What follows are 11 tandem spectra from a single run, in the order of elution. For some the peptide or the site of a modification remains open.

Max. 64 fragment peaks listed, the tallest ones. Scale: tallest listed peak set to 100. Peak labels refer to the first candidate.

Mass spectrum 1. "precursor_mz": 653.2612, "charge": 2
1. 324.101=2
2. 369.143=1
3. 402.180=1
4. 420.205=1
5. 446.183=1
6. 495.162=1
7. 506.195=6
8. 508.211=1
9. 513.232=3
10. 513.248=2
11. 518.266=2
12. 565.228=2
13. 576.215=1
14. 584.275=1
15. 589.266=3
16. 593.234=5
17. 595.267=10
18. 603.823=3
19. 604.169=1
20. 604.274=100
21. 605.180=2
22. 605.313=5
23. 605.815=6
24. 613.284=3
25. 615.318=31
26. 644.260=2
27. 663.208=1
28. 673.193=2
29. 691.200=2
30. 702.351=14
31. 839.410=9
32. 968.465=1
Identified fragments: 518.266 y6+ | 615.318 y7+ | 702.351 y8+ | 839.410 y9+ | 420.205 y9++ | 968.465 y10+ | 513.248 y11++ | 604.169 b5+ | 691.200 b6+ | 495.162 b10++ | 369.143 b4-H3PO4+ | 506.195 b5-H3PO4+ | 593.234 b6-H3PO4+ | 673.193 b6-H2O+ | 446.183 b10-H3PO4++ | 663.208 a6+ | 604.274 p-H3PO4++ | 644.260 p-H2O++
Top hit: (ac)-AS(ph)GEHSPGSGAAR (prob. 0.99)
Modified residues: acetylation on the N-terminus and phosphorylation on S2 | Intensity explained: 81% | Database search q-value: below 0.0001 | From protein: Aminopeptidase B (RNPEP, Q9H4A4) | Residues whose order the peaks leave open: A1-S2, G8-G10, A11-R13

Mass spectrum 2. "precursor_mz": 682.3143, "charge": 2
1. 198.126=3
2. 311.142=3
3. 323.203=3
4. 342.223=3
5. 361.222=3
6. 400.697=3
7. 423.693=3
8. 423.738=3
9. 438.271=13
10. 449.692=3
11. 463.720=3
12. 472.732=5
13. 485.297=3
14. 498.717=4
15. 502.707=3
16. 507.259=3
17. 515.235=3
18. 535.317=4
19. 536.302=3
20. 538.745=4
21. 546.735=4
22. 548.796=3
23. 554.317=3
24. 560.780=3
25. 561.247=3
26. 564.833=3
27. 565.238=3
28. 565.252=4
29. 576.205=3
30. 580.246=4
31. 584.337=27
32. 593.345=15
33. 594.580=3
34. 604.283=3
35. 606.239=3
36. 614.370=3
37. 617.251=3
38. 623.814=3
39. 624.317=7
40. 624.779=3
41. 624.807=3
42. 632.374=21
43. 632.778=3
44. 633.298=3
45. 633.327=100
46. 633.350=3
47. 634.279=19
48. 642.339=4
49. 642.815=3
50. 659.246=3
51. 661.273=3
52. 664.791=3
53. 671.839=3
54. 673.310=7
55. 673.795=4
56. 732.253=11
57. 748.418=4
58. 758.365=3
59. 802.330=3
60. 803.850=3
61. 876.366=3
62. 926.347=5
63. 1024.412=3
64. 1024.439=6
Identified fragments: 438.271 y4+ | 535.317 y5+ | 632.374 y6+ | 565.252 b4+ | 732.253 b5+ | 926.347 b7+ | 323.203 y3-H2O+ | 634.279 b5-H3PO4+ | 633.327 p-H3PO4++ | 673.310 p-H2O++ | 673.795 p-NH3++
Top hit: RRT(ph)AS(ph)PPPPPK (prob. 0.90)
Modified residues: phosphorylation on T3 and phosphorylation on S5 | Intensity explained: 48% | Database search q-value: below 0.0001 | From protein: Serine/arginine repetitive matrix protein 1 (SRRM1, Q8IYB3) | Residues whose order the peaks leave open: R1-A4, P8-K11

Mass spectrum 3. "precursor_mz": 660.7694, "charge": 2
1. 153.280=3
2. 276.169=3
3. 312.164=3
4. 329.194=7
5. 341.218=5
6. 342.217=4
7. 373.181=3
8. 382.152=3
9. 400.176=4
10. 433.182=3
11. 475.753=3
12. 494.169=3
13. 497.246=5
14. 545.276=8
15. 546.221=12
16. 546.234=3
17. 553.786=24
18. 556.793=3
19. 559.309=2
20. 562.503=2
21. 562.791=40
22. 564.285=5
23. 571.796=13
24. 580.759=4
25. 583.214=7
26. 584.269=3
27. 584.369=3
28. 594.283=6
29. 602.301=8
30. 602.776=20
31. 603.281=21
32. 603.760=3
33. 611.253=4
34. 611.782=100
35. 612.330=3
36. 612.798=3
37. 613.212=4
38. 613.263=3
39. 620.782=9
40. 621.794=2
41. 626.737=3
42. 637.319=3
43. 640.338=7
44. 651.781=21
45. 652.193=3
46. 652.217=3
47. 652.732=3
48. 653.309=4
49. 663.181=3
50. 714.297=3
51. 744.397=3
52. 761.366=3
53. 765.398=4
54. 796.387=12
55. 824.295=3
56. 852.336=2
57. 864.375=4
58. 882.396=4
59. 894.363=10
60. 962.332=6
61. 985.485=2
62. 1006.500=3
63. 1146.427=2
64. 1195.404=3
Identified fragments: 329.194 y3+ | 583.214 y5+ | 373.181 b3+ | 1146.427 b10+ | 312.164 y3-NH3+ | 640.338 b6-H3PO4+ | 894.363 b8-H3PO4+ | 611.782 p-H3PO4++
Top hit: RTDALT(ph)SS(ph)PGR (prob. 0.45); or RTDALTS(ph)S(ph)PGR (prob. 0.25); or RTDALT(ph)S(ph)SPGR (prob. 0.15); or something unlisted (prob. 0.15)
From protein: DNA replication licensing factor MCM2 (MCM2, P49736)

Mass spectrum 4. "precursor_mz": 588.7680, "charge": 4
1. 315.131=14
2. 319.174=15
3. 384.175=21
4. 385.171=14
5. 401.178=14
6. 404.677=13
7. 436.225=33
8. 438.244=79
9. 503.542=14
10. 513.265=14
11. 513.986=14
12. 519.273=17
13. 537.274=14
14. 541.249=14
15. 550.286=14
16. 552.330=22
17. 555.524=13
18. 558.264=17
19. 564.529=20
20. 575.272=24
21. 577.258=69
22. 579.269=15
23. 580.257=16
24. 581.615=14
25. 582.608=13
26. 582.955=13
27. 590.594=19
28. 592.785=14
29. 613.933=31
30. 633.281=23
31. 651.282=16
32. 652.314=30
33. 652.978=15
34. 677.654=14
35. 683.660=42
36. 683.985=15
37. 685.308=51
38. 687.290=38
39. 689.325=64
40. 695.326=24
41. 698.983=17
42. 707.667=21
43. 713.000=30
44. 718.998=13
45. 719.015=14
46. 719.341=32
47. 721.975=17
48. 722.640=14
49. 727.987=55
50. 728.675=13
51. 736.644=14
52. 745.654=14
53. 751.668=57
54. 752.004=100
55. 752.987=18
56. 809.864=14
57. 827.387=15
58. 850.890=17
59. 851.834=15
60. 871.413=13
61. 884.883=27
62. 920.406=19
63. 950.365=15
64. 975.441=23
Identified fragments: 438.244 y4+ | 577.258 y10++ | 385.171 y10+++ | 884.883 y15++ | 920.406 y16++ | 613.933 y16+++ | 513.986 y18++++ | 727.987 y19+++ | 751.668 y20+++ | 513.265 b5+ | 436.225 y8-H3PO4++ | 592.785 y11-H3PO4++ | 871.413 y16-H3PO4++ | 315.131 int AEN | 752.004 y20+++ M+1
Top hit: VAENVADKNEEPSS(ph)NHIPHGK (prob. 0.65); or VAENVADKNEEPS(ph)SNHIPHGK (prob. 0.25)
From protein: Protein GOLM2 (GOLM2, Q6P4E1)

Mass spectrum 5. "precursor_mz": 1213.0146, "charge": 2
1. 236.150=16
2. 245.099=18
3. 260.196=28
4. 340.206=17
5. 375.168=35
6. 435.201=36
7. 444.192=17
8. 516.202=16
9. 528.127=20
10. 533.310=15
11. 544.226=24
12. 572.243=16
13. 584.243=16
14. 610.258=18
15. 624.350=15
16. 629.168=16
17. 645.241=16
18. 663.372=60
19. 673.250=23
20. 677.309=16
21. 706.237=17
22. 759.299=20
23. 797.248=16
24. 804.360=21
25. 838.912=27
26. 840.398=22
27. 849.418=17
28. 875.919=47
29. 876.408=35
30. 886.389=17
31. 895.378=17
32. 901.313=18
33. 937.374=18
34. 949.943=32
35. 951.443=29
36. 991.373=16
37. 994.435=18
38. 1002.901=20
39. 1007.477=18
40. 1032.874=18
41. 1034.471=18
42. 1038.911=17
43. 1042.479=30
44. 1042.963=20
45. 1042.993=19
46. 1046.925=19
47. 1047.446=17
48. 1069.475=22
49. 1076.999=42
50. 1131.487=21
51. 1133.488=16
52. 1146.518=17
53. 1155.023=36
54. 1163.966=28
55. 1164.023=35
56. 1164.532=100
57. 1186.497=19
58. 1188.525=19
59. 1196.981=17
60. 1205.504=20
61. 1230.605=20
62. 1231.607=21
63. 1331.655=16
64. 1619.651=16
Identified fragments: 663.372 y7+ | 1230.605 y12+ | 1331.655 y13+ | 875.919 y17++ | 1042.479 y20++ | 528.127 b5+ | 1046.925 b20++ | 838.912 y16-NH3++ | 1076.999 y21-H2O++ | 1002.901 b19-NH3++ | 1047.446 b21-H3PO4++ | 1164.023 p-H3PO4++ | 1231.607 y12+ M+1
Top hit: S(ph)SSADFGTFNTSQSHQTASAVSK (prob. 0.70); or SSS(ph)ADFGTFNTSQSHQTASAVSK (prob. 0.15); or something unlisted (prob. 0.15)
From protein: Arf-GAP domain and FG repeat-containing protein 1 (AGFG1, P52594)

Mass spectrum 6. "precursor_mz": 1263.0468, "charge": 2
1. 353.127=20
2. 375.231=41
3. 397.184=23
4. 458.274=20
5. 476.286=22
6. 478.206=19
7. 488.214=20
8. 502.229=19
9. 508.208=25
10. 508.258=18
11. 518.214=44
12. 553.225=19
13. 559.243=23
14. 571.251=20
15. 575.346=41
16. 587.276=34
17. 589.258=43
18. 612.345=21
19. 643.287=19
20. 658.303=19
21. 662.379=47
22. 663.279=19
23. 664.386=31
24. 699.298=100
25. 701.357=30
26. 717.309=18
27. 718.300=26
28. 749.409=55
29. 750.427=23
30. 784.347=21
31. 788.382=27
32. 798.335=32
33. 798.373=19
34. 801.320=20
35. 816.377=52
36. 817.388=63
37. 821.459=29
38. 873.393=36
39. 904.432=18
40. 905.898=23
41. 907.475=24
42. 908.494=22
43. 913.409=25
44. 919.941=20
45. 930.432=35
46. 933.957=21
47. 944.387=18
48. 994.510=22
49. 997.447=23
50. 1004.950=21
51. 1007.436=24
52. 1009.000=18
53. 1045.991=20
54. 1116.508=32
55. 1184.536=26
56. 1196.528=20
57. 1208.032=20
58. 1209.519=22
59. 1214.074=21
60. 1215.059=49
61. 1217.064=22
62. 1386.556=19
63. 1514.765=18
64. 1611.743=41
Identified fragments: 375.231 y3+ | 476.286 y4+ | 575.346 y5+ | 662.379 y6+ | 749.409 y7+ | 907.475 y9+ | 994.510 y10+ | 798.335 y15++ | 518.214 b7+ | 589.258 b8+ | 717.309 b9+ | 816.377 b10+ | 873.393 b11+ | 930.432 b12+ | 458.274 y4-H2O+ | 1611.743 y17-H3PO4+ | 919.941 y19-H3PO4++ | 571.251 b8-H2O+ | 699.298 b9-H2O+ | 798.373 b10-H2O+ | 788.382 a10+
Top hit: ASASGSGAQVGGPIS(ph)S(ph)GSSASSVTVTR (prob. 0.75); or ASASGSGAQVGGPIS(ph)SGS(ph)SASSVTVTR (prob. 0.10); or ASASGSGAQVGGPISS(ph)GS(ph)SASSVTVTR (prob. 0.10)
From protein: Prelamin-A/C (LMNA, P02545)

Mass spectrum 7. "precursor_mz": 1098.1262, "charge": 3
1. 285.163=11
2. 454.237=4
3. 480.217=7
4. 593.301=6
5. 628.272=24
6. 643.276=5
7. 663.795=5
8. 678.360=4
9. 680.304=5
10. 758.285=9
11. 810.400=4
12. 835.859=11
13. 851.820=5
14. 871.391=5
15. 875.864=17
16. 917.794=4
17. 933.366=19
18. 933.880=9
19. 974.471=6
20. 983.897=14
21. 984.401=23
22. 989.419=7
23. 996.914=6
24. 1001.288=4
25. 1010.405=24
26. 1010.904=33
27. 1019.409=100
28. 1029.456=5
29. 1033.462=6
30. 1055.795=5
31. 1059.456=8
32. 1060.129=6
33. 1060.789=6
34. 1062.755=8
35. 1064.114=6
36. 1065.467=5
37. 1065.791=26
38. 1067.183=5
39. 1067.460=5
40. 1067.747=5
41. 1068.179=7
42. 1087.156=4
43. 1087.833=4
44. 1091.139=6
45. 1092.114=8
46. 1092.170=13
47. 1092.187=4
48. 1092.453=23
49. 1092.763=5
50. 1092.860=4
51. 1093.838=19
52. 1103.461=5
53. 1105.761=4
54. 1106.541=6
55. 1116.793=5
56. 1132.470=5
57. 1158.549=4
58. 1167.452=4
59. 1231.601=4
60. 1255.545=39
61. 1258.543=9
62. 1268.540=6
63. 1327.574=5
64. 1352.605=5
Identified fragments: 643.276 y5+ | 758.285 y6+ | 871.391 y7+ | 1029.456 y9+ | 1255.545 y11+ | 628.272 y11++ | 663.795 y12++ | 285.163 b3+ | 678.360 b8+ | 875.864 b18++ | 933.366 b19++ | 983.897 b20++ | 1019.409 b21++ | 1132.470 b23++ | 680.304 b15-H2O++ | 1010.405 b21-H2O++ | 1010.904 b21-NH3++ | 1167.452 b24-NH3++ | 1065.467 p-H3PO4+++ | 1092.114 p-H2O+++ | 1092.453 p-NH3+++ | 984.401 b20++ M+1
Top hit: GARPPAAGPGGDEDEDEEDTAPESALDTS(ph)LDK (prob. 0.60); or GARPPAAGPGGDEDEDEEDTAPESALDT(ph)SLDK (prob. 0.25)
From protein: Inverted formin-2 (INF2, Q27J81)

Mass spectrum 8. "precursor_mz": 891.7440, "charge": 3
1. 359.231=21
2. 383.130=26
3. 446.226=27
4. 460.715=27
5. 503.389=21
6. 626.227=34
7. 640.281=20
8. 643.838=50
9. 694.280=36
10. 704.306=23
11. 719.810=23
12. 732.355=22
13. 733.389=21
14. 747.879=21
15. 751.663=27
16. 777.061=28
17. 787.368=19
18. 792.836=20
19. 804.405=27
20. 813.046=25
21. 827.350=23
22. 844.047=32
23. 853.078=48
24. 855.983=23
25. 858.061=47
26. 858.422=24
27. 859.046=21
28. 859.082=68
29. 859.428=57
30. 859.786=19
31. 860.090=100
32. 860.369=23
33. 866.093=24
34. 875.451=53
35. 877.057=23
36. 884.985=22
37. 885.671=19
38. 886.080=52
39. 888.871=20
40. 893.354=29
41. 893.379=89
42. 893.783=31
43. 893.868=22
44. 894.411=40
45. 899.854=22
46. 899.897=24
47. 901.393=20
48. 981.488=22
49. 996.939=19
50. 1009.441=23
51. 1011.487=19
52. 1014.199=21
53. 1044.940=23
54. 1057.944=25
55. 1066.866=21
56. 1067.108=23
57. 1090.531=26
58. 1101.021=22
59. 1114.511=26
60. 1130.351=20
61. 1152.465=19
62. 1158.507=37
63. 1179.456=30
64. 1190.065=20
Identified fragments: 446.226 y4+ | 733.389 y7+ | 804.405 y8+ | 875.451 y9+ | 1090.531 y12+ | 643.838 y14++ | 747.879 y16++ | 383.130 b3+ | 1179.456 b10+ | 694.280 b12++ | 899.897 b17++ | 1114.511 b22++ | 858.422 y9-NH3+ | 827.350 b15-NH3++ | 859.082 p-H3PO4+++ | 886.080 p-NH3+++
Top hit: S(ph)KSFDYGNLSHAPVSGAAASTVSPSR (prob. 0.55); or SKSFDY(ph)GNLSHAPVSGAAASTVSPSR (prob. 0.25); or SKS(ph)FDYGNLSHAPVSGAAASTVSPSR (prob. 0.05)
From protein: Transcription factor HIVEP2 (HIVEP2, P31629)

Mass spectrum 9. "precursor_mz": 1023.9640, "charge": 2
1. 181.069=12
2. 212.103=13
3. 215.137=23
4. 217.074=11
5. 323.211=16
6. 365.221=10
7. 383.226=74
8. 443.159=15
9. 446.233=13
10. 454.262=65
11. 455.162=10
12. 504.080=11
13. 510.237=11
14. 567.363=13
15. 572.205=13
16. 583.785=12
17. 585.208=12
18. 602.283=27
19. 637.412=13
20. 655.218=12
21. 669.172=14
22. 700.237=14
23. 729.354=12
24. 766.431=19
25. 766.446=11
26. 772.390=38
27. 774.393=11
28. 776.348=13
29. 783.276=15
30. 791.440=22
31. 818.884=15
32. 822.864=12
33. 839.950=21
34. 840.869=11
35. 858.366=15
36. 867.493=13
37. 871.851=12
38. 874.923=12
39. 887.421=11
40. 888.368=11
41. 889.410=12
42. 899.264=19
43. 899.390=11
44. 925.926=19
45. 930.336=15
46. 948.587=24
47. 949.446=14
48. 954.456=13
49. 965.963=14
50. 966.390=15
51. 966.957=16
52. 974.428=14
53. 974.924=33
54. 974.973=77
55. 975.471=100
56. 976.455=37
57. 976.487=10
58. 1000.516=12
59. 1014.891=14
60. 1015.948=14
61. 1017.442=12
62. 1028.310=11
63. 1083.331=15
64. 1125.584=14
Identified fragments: 602.283 y5+ | 772.390 y7+ | 887.421 y8+ | 1000.516 y9+ | 443.159 b3+ | 572.205 b4+ | 729.354 y13-H2O++ | 949.446 b8-H3PO4+ | 974.973 p-H3PO4++ | 975.471 p-H3PO4++ M+1
Top hit: KFS(ph)EPNTYIDGLPSQDR (prob. 0.50); or KFSEPNT(ph)YIDGLPSQDR (prob. 0.35); or something unlisted (prob. 0.15)
From protein: Actin filament-associated protein 1-like 2 (AFAP1L2, Q8N4X5)

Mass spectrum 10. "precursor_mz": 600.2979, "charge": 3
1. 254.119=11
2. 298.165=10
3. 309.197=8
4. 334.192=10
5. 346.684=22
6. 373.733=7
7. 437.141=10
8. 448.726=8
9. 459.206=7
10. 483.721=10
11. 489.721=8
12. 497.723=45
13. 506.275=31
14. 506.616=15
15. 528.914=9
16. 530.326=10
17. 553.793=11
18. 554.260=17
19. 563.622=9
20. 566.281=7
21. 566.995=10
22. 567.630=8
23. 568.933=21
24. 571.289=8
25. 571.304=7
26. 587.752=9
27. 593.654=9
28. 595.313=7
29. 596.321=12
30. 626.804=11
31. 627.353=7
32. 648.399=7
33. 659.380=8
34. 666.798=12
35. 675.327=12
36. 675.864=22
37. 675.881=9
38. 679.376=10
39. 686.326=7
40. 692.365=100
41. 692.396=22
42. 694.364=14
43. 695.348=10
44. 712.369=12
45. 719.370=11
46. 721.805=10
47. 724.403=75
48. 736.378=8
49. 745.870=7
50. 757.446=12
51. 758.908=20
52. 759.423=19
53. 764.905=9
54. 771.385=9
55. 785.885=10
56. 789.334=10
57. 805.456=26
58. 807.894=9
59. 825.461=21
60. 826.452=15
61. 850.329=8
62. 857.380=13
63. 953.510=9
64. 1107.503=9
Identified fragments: 595.313 y5+ | 298.165 y5++ | 692.365 y6+ | 346.684 y6++ | 805.456 y7+ | 627.353 y11++ | 675.881 y12++ | 724.403 y13++ | 807.894 y14++ | 571.289 y15+++ | 857.380 b8+ | 497.723 b9++ | 1107.503 b10+ | 554.260 b10++ | 758.908 y14-H3PO4++ | 448.726 b9-H3PO4++ | 553.793 b11-H3PO4++ | 567.630 p-H3PO4+++ | 659.380 int PLPTHI
Top hit: SPS(ph)PPLPTHIPPEPPR (prob. 0.85); or S(ph)PSPPLPTHIPPEPPR (prob. 0.15)
Modified residues: phosphorylation on S3 | Intensity explained: 44% | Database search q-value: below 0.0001 | From protein: Phosphatase and actin regulator 4 (PHACTR4, Q8IZ21) | Residues whose order the peaks leave open: L6-T8, P12-R16

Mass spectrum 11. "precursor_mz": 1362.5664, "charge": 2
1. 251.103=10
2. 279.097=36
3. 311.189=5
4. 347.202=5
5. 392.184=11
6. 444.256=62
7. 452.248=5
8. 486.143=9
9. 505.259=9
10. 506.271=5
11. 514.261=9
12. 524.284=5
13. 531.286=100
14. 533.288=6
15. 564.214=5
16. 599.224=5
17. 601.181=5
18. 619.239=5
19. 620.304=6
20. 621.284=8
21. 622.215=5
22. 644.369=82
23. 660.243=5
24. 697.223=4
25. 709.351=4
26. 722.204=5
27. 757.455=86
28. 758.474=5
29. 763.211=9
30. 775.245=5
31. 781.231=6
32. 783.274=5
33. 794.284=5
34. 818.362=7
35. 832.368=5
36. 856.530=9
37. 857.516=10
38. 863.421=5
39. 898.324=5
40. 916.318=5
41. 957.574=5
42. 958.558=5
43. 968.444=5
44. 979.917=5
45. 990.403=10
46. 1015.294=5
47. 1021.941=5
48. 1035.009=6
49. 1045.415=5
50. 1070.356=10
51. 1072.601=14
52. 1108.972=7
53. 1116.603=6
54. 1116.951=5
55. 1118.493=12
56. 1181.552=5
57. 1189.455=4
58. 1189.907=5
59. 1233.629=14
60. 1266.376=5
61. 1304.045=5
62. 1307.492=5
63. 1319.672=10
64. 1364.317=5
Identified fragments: 347.202 y3+ | 444.256 y4+ | 531.286 y5+ | 644.369 y6+ | 757.455 y7+ | 856.530 y8+ | 957.574 y9+ | 1072.601 y10+ | 1319.672 y12+ | 279.097 b2+ | 392.184 b3+ | 505.259 b4+ | 620.304 b5+ | 916.318 b7+ | 514.261 y5-NH3+ | 818.362 b7-H3PO4+ | 898.324 b7-H2O+ | 990.403 b9-H3PO4+ | 1070.356 b9-H2O+ | 1307.492 b12-H3PO4+ | 251.103 a2+
Top hit: DYILDS(ph)EGDSDDSC(cam)DTVILSPTAR (prob. 0.75); or DYILDSEGDS(ph)DDSC(cam)DTVILSPTAR (prob. 0.20)
From protein: SPRY domain-containing protein 3 (SPRYD3, Q8NCJ5)

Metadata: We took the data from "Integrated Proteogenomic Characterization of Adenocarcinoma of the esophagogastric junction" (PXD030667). This sample is of Homo sapiens origin. Proteogenomic study of adenocarcinoma of the esophagogastric junction (AEG), profiling the proteome and phosphoproteome of tumor tissues and paired normal adjacent tissues from 103 untreated patients. Tumor versus normal differences and proteomic subtypes of tumors were examined. Enzymatic digestion was performed using trypsin. The spectra were recorded on autoflex.